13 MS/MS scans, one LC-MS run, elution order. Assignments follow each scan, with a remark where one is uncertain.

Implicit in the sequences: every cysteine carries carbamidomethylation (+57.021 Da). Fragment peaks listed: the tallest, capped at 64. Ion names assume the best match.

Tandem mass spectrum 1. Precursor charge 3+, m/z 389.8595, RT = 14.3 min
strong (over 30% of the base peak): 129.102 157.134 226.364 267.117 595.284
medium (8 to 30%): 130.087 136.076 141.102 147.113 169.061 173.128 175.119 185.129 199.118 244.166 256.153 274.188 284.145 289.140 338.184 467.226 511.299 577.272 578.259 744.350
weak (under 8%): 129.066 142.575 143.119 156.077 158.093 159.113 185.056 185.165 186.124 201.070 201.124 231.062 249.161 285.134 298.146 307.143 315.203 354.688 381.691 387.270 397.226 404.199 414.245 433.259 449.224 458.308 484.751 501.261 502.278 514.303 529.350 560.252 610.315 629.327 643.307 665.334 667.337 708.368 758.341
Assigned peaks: y1-NH3 158.09; y1 175.12; y5 2+ 256.15; y4 414.25; y9 2+ 449.22; y5 511.30
Assignment: AAGAEGAEPAAPR (fair, 70%); alternatively none of these (speculative, 30%)
Precursor neutral mass: 1166.557 Da

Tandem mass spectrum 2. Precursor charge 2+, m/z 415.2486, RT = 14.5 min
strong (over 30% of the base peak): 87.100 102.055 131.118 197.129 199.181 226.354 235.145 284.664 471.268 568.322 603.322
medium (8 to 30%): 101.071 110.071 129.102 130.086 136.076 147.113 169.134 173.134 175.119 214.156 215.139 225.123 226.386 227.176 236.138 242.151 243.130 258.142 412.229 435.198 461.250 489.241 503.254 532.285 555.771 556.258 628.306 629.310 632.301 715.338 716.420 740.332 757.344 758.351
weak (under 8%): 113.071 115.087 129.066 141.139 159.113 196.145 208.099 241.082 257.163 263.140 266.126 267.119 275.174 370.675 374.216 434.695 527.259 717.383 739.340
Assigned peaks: immonium Q 101.07; y1 175.12; a2 199.18; b2 227.18; y3 374.22; y4 461.25; y5 532.29; y6 603.32
Assignment: LLAASQAR (good, 90%)
Mods: none; Matched intensity: 16%; Backbone bonds with an ion: 5 of 7; From protein: Periplakin (PPL, O60437); Taxon: Homo sapiens; Precursor neutral mass: 828.483 Da
Likely co-fragmented peptide: LQLEETDHQK, charge 3, m/z 414.21; its peaks: y1 147.11; b2 242.15; y2 275.17; y3 412.23; y4 527.26; y5 628.31; y6 757.34

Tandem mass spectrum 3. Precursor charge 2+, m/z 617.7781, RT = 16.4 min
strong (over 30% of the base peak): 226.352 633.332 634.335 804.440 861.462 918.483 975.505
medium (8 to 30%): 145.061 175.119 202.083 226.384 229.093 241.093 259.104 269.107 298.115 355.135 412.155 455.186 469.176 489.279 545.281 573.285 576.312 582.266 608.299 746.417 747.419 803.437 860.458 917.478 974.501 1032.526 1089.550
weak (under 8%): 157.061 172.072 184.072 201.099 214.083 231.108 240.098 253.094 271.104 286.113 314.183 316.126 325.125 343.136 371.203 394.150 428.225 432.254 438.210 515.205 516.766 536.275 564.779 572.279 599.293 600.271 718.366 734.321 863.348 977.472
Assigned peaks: y1 175.12
Assignment: ELGQCVNGDSR (tentative, 60%); alternatively none of these (tentative, 40%)
Precursor neutral mass: 1233.542 Da

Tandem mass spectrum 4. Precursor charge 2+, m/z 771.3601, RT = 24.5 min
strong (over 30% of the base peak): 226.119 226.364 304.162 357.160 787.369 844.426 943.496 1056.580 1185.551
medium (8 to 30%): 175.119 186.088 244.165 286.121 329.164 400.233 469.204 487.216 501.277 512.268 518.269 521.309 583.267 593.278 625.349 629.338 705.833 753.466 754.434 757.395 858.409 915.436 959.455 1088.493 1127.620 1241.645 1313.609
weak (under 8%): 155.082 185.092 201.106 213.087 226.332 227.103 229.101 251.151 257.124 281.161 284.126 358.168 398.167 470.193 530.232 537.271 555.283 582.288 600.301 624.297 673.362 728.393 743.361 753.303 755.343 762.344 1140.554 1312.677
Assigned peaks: y1 175.12; GAG internal 186.09; a2 201.11; PGA internal 226.12; b2 229.10; GAGA internal 257.12; b3 286.12; a4 329.16; b4 357.16; PGDGA internal 398.17; y6 518.27; y13 2+ 593.28; y16 2+ 705.83; b8 755.34; precursor-H2O 2+ 762.34; y9 787.37; y10 858.41; y11 959.46; y12 1088.49; y13 1185.55; y15 1313.61
Assignment: MPGAPETAPGDGAGASR (good, 90%)
Mods: none; Matched intensity: 38%; Backbone bonds with an ion: 10 of 16; From protein: Rho-associated protein kinase 2 (ROCK2, O75116); Taxon: Homo sapiens; Precursor neutral mass: 1540.706 Da
Likely co-fragmented peptide: ETANAIVSQQTPQR, charge 2, m/z 771.90; its peaks: y3 400.23; b5 487.22; y4 501.28; b6 600.30; y5 629.34; y6 757.40; y7 844.43; y8 943.50; y9 1056.58; y10 1127.62

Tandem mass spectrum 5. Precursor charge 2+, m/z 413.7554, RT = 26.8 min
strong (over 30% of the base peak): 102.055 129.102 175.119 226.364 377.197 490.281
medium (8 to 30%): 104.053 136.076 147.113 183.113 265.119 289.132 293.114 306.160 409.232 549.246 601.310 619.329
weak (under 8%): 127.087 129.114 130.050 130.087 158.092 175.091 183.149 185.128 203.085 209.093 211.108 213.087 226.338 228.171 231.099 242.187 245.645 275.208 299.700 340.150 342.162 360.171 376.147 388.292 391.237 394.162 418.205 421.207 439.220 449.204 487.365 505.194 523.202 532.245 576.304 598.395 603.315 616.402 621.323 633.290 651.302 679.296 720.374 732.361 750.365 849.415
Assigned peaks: immonium E 102.06; y1-H2O 129.10; y1-NH3 130.09; y1 147.11; a2 183.11; b2 211.11; y2 275.21; y5-H2O 2+ 299.70; b3 340.15; y3 388.29; b4-H2O 421.21; b4 439.22; y4 487.37; y5-H2O 598.40; y5 616.40
Assignment: (pyro)-QVEVLKK (good, 90%)
Mods: cyclisation to pyroglutamate on the N-terminus; Matched intensity: 21%; Backbone bonds with an ion: 5 of 6; From protein: Cingulin (CGN, Q9P2M7); Taxon: Homo sapiens; Precursor neutral mass: 825.496 Da
Likely co-fragmented peptide: VKYETELAMR, charge 3, m/z 413.88; its peaks: y1 175.12; b2 228.17; y2 306.16; y3 377.20; b3 391.24; y4 490.28; b5 621.32; y6 720.37; b6 750.37; y7 849.42

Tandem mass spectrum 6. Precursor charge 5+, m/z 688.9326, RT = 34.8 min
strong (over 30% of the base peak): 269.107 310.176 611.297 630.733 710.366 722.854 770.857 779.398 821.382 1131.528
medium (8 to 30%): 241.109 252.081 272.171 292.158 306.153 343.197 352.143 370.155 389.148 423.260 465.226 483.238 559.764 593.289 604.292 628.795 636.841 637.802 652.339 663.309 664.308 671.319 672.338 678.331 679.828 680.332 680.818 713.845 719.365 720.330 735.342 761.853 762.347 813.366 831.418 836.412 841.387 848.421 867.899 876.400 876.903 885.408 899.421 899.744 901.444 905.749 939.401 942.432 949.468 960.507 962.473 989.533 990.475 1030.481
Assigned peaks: a2 241.11; b2 269.11; b5 2+ 306.15; y2 310.18; TLQ internal 343.20; b3-H2O 352.14; b3 370.16; y3 423.26; b4-H2O 465.23; b4 483.24; b5-H2O 593.29; b5 611.30; b11-H2O 2+ 628.80; b11 2+ 637.80; y11 2+ 663.31; PENHSV internal 664.31; b12-H2O 2+ 678.33; b6 710.37; b13-H2O 2+ 713.85; y12 2+ 720.33; b13 2+ 722.85; y13-H2O 2+ 761.85; y13-NH3 2+ 762.35; y13 2+ 770.86; b14 2+ 779.40; y14 2+ 821.38; b15 2+ 836.41; y15-NH3 2+ 876.90; y15 2+ 885.41; y7 901.44; y16 2+ 942.43; y8 1030.48; y9 1131.53
Assignment: MHTLQVPENHSVALNQTTNGHTESNNYIYK (firm, 99%)
Mods: none; Matched intensity: 67%; Backbone bonds with an ion: 18 of 29; From protein: Protein FAM83B (FAM83B, Q5T0W9); Taxon: Homo sapiens; Precursor neutral mass: 3439.627 Da

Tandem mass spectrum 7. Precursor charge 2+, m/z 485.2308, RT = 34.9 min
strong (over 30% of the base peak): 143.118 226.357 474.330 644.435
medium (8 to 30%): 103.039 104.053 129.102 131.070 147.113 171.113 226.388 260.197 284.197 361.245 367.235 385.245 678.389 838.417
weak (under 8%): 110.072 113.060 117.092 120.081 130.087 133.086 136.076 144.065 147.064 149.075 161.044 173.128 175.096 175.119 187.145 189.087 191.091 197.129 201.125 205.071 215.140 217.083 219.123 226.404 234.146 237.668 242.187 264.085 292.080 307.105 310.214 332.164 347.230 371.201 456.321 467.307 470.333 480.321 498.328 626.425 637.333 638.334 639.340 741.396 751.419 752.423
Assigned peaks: immonium M 104.05; y1-H2O 129.10; y1-NH3 130.09; y1 147.11; y2 234.15; a2 264.09; b2 292.08; y3 347.23; y6 678.39; y7 838.42
Assignment: MCSLMLSK (good, 90%)
Mods: only the fixed ones; Matched intensity: 12%; Backbone bonds with an ion: 5 of 7; From protein: Eukaryotic translation initiation factor 4 gamma 2 (EIF4G2, P78344); Taxon: Homo sapiens; Precursor neutral mass: 968.447 Da

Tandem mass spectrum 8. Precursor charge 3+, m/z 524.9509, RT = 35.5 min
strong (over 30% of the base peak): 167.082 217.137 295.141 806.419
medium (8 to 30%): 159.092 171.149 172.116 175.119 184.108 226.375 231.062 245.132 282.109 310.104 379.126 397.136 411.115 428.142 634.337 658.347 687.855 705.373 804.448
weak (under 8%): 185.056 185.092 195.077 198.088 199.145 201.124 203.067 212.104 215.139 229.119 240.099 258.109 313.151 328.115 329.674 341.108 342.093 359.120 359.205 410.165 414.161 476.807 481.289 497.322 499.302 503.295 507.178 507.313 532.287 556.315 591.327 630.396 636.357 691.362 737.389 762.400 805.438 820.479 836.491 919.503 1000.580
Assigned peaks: a2 171.15; b2 199.15; y12 2+ 687.86; y13 2+ 737.39; y7 836.49
Assignment: VVAQDSHFSIQTIK (tentative, 60%); alternatively none of these (tentative, 40%)
Precursor neutral mass: 1571.831 Da
Likely co-fragmented peptide: MITAMNTIR, charge 2, m/z 525.78; its peaks: y1 175.12; b2 245.13; y4 503.30; y5 634.34; y6 705.37; y7 806.42; y8 919.50

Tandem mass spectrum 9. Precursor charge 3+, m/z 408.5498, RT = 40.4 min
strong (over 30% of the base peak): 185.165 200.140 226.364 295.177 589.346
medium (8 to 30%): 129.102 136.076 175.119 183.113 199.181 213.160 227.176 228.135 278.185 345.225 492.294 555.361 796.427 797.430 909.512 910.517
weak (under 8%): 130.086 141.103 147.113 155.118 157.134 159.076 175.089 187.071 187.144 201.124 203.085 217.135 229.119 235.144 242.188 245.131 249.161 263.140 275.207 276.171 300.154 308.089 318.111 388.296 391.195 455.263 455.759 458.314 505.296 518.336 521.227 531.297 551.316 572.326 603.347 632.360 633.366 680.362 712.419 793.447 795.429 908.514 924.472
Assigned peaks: y1-H2O 129.10; y1-NH3 130.09; y1 147.11; a2 201.12; b2 229.12; y2 275.21; b3 300.15; y4 551.32; y5 680.36; y6 793.45; y7 924.47
Assignment: LDAMLEEFKK (good, 90%)
Mods: none; Matched intensity: 8%; Backbone bonds with an ion: 7 of 9; Precursor neutral mass: 1222.628 Da

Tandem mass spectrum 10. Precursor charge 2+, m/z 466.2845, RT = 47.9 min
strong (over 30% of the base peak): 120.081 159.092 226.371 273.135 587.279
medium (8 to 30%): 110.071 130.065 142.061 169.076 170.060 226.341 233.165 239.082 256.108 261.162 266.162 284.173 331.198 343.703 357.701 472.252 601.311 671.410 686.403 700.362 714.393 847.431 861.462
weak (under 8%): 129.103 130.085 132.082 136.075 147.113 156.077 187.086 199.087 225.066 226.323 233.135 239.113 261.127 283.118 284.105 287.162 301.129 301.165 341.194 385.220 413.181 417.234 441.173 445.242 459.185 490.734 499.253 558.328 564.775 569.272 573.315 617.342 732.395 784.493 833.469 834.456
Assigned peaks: immonium F 120.08; y1-H2O 129.10; y1-NH3 130.09; y1 147.11; a2 233.17; b2 261.16; y3 331.20; y4 445.24; y5 558.33; y6 671.41; y7 784.49
Assignment: FLILNPSK (firm, 99%)
Mods: none; Matched intensity: 24%; Backbone bonds with an ion: 6 of 7; From protein: Serine/threonine-protein kinase MARK2 (MARK2, Q7KZI7); Taxon: Homo sapiens; Precursor neutral mass: 930.554 Da
Likely co-fragmented peptide: NWPSRPYLFLDSTHK, charge 4, m/z 465.99; its peaks: y2 284.17; b2 301.13; y3 385.22; y4 472.25; y5 587.28; y6 700.36; y7 847.43

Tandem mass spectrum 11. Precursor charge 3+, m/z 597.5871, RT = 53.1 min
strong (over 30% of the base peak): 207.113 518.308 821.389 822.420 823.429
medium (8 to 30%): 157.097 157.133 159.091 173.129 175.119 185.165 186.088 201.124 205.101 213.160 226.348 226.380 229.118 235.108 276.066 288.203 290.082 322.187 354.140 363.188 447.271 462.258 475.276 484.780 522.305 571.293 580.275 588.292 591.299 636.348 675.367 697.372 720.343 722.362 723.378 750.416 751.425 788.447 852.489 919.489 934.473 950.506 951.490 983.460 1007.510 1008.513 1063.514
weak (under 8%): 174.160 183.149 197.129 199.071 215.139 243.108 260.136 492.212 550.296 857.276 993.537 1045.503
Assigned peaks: a2 207.11; b2 235.11; y3 363.19; y4 462.26; y5 591.30; y6 720.34; y7 821.39; b7 857.28; y8 934.47; y9-H2O 1045.50; y9 1063.51
Assignment: AYSDMCELTEEVSEK (firm, 99%)
Mods: only the fixed ones; Matched intensity: 22%; Backbone bonds with an ion: 8 of 14; From protein: Regulator of microtubule dynamics protein 3 (RMDN3, Q96TC7); Taxon: Homo sapiens; Precursor neutral mass: 1789.739 Da

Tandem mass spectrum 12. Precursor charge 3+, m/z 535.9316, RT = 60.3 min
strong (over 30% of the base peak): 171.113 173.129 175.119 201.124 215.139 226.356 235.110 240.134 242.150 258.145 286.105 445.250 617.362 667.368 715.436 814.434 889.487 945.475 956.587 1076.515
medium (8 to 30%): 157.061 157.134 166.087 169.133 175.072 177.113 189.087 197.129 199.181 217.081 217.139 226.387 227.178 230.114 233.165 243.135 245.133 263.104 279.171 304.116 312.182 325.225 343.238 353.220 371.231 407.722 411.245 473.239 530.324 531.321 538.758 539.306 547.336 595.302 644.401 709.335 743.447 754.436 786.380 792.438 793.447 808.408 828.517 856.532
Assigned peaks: b2-H2O 157.06; b2 175.07; y1 175.12; b3-H2O 286.11; b3 304.12; y2 312.18; y6 2+ 407.72; y3 411.25; y7 2+ 473.24; y8 2+ 538.76; y4 539.31; y9 2+ 595.30; y5 667.37; y6 814.43; y7 945.48; y8 1076.52
Assignment: SSEILMMFQQVHR (good, 90%)
Mods: none; Matched intensity: 24%; Backbone bonds with an ion: 11 of 12; From protein: E3 ubiquitin-protein ligase TRIM37 (TRIM37, O94972); Taxon: Homo sapiens; Precursor neutral mass: 1604.773 Da

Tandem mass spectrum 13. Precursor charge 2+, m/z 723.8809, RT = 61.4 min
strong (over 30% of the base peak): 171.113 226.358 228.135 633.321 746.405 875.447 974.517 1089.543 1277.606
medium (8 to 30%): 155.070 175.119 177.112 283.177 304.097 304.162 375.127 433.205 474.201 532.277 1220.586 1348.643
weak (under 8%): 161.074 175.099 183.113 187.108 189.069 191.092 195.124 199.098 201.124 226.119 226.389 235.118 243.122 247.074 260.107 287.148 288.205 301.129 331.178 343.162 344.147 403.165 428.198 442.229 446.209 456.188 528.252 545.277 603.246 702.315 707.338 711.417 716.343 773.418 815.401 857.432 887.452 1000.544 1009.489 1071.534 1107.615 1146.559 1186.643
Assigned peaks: y1 175.12; y2 288.21; y6 773.42; y7 887.45; y8 1000.54; y10 1186.64
Assignment: YPSVLNLNEELR (good, 90%)
Mods: none; Matched intensity: 4%; Backbone bonds with an ion: 6 of 11; From protein: Disheveled-associated activator of morphogenesis 1 (DAAM1, Q9Y4D1); Taxon: Homo sapiens; Precursor neutral mass: 1445.747 Da
Likely co-fragmented peptide: VAGMDVELTVEER, charge 2, m/z 724.36; its peaks: b2 171.11; b3 228.14; y2 304.16; y3 433.21; b5 474.20; y4 532.28; y5 633.32; b7 702.32; y6 746.41; b8 815.40; y7 875.45; y8 974.52; y9 1089.54; y10 1220.59; y11 1277.61; y12 1348.64

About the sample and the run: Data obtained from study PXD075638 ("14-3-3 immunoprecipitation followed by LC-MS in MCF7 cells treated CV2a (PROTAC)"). This one is from Homo sapiens. The sample: strain: MCF7; material: cells; extract: pan-14-3-3 immunoprecipitation. The protease used was trypsin. Setup: Orbitrap Exploris 480, HCD.